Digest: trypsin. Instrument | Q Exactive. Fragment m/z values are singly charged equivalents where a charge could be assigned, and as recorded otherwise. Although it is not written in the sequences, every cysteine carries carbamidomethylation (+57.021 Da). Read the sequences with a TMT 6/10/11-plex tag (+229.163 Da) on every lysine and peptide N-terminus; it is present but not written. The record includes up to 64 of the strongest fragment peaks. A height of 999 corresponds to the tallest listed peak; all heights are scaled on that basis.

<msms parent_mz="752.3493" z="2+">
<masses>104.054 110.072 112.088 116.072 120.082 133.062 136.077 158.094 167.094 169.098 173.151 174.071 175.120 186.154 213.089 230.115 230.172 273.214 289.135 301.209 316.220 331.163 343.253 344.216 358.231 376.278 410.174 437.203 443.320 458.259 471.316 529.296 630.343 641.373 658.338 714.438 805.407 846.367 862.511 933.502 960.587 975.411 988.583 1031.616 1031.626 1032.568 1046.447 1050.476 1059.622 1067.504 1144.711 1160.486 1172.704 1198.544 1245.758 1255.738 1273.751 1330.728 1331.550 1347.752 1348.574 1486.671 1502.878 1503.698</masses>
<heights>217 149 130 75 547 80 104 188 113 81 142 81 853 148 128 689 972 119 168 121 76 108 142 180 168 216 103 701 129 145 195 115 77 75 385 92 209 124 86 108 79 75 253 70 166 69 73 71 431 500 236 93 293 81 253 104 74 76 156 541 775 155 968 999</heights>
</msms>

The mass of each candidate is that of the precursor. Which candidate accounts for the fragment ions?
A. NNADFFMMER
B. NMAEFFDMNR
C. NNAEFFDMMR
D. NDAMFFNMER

C

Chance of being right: 99%
Peak annotations:
precursor	1503.698
whole tag	230.172
y1	175.120
y3	437.203
Imm-F	120.082
b7	1067.504
b4	658.338
Imm-M	104.054
b5	805.407
y1-NH3	158.094
b1	344.216
y2-NH3	289.135
b2	458.259
Imm-R-NH3	112.088
y6	846.367
b3	529.296
internal-FFD	410.174
y9	1160.486
b8	1198.544
a4	630.343
a1	316.220
y7	975.411
y8	1046.447
b7-NH3	1050.476